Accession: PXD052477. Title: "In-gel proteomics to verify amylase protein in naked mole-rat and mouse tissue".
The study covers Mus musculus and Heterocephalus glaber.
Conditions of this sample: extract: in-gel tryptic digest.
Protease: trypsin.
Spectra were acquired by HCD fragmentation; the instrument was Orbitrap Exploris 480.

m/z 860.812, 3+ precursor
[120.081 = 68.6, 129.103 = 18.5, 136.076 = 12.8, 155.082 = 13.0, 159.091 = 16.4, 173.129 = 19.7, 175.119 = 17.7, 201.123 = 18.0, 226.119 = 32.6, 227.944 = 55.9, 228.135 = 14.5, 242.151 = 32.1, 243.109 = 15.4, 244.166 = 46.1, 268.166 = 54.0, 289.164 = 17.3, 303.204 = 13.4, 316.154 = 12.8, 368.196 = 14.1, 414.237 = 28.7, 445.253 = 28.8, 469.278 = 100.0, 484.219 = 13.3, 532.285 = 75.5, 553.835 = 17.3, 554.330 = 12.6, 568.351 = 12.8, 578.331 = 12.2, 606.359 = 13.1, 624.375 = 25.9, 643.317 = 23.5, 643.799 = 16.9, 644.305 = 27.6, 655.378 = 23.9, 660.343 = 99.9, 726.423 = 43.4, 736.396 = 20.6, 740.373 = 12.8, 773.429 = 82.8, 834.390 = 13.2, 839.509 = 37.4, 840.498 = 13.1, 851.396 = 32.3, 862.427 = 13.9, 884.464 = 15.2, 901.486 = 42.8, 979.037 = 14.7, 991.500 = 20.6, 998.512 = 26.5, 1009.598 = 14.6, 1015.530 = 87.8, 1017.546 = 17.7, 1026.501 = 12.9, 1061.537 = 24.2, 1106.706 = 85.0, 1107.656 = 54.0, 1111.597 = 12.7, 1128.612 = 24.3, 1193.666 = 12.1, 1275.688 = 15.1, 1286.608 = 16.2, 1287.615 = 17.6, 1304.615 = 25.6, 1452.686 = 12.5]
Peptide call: ATIQPLPQAAGPSNQPGLLASVPQPK
Reliability: fairly confident
Alternatives: none in contention
Modified residues: none | Matched intensity: 30% | Observed mass: 2579.414 Da | Order not fixed by the main ion series: A1-Q4, P5-L6, P7-Q15, G17-L18, P23-Q24, P25-K26
Peak labels: [(469.278, "y4"), (268.166, "b3-H2O"), (244.166, "y2"), (726.423, "y7"), (839.509, "y8"), (226.119, "AGP internal"), (414.237, "b4"), (624.375, "b6"), (1128.612, "b12-NH3"), (655.378, "y6"), (129.103, "y1-H2O"), (553.835, "y11 2+"), (979.037, "y20 2+"), (1009.598, "y10"), (368.196, "PQAA internal"), (606.359, "b6-H2O"), (155.082, "b2-H2O"), (568.351, "y5"), (578.331, "PLPQAA internal")]